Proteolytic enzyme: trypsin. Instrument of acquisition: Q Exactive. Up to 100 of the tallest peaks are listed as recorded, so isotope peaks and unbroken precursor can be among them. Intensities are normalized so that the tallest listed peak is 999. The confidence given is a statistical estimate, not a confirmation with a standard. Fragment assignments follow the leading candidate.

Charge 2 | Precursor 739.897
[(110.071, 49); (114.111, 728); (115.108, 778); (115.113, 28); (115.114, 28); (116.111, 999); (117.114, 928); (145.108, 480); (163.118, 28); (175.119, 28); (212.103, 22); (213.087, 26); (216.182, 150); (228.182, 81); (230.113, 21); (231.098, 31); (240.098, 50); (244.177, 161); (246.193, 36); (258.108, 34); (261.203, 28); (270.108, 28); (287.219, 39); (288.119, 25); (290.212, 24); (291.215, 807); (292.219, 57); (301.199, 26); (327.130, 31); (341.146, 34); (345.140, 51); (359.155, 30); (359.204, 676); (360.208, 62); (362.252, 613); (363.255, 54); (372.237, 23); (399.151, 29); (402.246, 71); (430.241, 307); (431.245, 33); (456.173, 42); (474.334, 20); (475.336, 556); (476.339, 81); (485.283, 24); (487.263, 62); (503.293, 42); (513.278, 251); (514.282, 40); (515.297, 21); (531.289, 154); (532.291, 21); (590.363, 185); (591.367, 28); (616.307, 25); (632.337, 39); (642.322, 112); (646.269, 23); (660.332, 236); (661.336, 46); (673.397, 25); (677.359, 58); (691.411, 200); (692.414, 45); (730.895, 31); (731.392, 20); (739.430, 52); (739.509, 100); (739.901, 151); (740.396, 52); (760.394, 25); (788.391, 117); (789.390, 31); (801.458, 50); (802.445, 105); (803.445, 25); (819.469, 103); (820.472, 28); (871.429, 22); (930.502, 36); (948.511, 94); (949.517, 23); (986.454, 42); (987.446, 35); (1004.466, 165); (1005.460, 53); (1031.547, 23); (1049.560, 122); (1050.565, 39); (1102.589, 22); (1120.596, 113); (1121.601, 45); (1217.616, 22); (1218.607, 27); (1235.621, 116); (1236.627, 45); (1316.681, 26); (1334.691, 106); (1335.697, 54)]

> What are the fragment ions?
y1 +K[iTRAQ4plex] 291.22; y2 +A 362.25; y3 +L 475.34; y4 +D 590.36; y5 +T 691.41; y6 +Q 819.47; y7 +E 948.51; y8 +T 1049.56; y9 +A 1120.60; y10 +D 1235.62; b1 +[iTRAQ4plex]-V 244.18; b2 +D 359.20; b3 +A 430.24; b4 +T 531.29; b5 +E 660.33; b6 +Q 788.39; b8 +TD 1004.47; y5-H2O 673.40; y6-H2O 801.46; y6-NH3 802.45; y7-H2O 930.50; y8-H2O 1031.55; y9-H2O 1102.59; y10-H2O 1217.62; y10-NH3 1218.61; b4-H2O 513.28; b5-H2O 642.32; b7-H2O 871.43; b8-H2O 986.45; a1 216.18; a3 402.25; a4 503.29; a5 632.34; a6 760.39; prec-H2O++ 730.90; prec++ 739.90; QT-H2O internal 212.10; TE-H2O internal 213.09; QT internal 230.11; TE internal 231.10; EQ-H2O internal 240.10; EQ internal 258.11; DAT-H2O internal 270.11; DAT internal 288.12; QTD-H2O internal 327.13; TEQ-H2O internal 341.15; QTD internal 345.14; TEQ internal 359.16; cleaved tag 145.11; reporter 114.11; reporter 115.11; reporter 115.11; reporter 115.11; reporter 116.11; reporter 117.11; y1 M+1 292.22; b2 M+1 360.21; y2 M+1 363.26; b3 M+1 431.25; y3 M+1 476.34; b4-H2O M+1 514.28; b4 M+1 532.29; y4 M+1 591.37; b5 M+1 661.34; y5 M+1 692.41; prec-H2O++ M+1 731.39; prec++ M+1 740.40; b6 M+1 789.39; y6-NH3 M+1 803.45; y6 M+1 820.47; y7 M+1 949.52; y8 M+1 1050.57; y9 M+1 1121.60; y10 M+1 1236.63

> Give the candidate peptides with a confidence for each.
[iTRAQ4plex]-VDATEQTDLAK[iTRAQ4plex] - 99%

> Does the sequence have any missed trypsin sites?
Count: 0.

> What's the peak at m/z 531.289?
Assignment for m/z 531.289: b4, i.e. the first 4 residues (VDAT), charge 1+.

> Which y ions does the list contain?
y1, y2, y3, y4, y5, y6, y7, y8, y9 and y10.